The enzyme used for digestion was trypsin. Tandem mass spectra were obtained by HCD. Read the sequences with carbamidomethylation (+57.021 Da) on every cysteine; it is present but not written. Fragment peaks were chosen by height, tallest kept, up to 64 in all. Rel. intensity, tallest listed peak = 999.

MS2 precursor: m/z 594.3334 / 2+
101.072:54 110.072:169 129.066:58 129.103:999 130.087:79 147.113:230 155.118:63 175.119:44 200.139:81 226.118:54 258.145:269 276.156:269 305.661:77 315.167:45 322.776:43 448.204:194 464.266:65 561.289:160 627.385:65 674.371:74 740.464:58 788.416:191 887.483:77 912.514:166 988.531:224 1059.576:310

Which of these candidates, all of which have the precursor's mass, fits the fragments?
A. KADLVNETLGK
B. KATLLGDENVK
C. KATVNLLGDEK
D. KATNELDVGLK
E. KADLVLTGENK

C, sequence KATVNLLGDEK. Ion matches (b and y): 5 for A, 5 for B, 13 for C, 5 for D and 6 for E.

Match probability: 99%
Peak labels: 147.113 is y1, 276.156 is y2, 448.204 is y4, 561.289 is y5, 674.371 is y6, 788.416 is y7, 887.483 is y8, 988.531 is y9, 1059.576 is y10, 200.139 is b2, 627.385 is b6, 740.464 is b7, 912.514 is b9, 129.103 is y1-18, 130.087 is y1-17, 258.145 is y2-18, 315.167 is internal TVN